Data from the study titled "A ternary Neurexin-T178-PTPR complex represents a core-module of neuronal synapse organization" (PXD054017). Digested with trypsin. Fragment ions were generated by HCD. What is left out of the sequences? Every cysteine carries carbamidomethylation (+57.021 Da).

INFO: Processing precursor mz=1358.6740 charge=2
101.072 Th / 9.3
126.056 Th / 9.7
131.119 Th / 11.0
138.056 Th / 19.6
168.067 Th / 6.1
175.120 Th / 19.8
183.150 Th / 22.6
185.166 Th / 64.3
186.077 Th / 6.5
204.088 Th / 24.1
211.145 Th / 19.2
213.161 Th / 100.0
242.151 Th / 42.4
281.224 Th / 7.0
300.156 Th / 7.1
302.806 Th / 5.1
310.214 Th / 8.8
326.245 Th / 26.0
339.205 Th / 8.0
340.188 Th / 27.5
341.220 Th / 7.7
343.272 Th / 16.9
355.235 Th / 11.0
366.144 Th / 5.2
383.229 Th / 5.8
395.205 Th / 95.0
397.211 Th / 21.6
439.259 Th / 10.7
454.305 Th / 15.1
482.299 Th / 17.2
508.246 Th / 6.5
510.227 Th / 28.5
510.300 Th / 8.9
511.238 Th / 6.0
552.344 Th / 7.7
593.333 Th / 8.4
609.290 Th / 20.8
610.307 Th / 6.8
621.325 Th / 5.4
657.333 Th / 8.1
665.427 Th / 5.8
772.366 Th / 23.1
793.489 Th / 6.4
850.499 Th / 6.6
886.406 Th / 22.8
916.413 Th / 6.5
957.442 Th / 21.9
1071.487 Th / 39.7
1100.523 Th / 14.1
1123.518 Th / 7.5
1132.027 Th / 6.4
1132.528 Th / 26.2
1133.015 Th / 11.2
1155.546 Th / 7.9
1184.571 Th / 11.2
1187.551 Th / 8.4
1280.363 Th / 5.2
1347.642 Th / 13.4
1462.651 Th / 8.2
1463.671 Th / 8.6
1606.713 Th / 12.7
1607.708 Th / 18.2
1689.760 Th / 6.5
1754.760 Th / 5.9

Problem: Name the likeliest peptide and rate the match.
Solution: VILQPLEGIM(ox)GSDYINANYVDGYR
Confidence in the match: confident, 99%

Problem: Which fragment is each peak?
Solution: 101.072 is imm(Q), 175.120 is y1, 183.150 is int. PL-CO, 185.166 is a2, 211.145 is int. PL, 213.161 is b2, 242.151 is int. LQ, 300.156 is int. LEG, 326.245 is b3, 339.205 is int. LQP, 340.188 is int. PLE, 355.235 is int. ILQ, 395.205 is y3, 397.211 is int. PLEG, 454.305 is b4, 510.227 is y4, 609.290 is y5, 657.333 is int. PLEGIM(ox), 772.366 is y6, 793.489 is b7, 850.499 is b8, 886.406 is y7, 957.442 is y8, 1071.487 is y9, 1123.518 is y20-NH3²⁺, 1132.027 is y20²⁺, 1184.571 is y10, 1187.551 is y21-NH3²⁺, 1347.642 is y11, 1462.651 is y12, 1606.713 is y14, 1607.708 is y14 13C, 1689.760 is y15-CH4SO

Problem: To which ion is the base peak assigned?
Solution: Ion: b2. m/z: 213.161. Corresponds to the first 2 residues (VI), charge 1+.

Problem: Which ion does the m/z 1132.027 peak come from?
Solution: The signal at m/z 1132.027 is annotated y20²⁺: the last 20 residues (PLEGIMGSDYINANYVDGYR), charge 2+.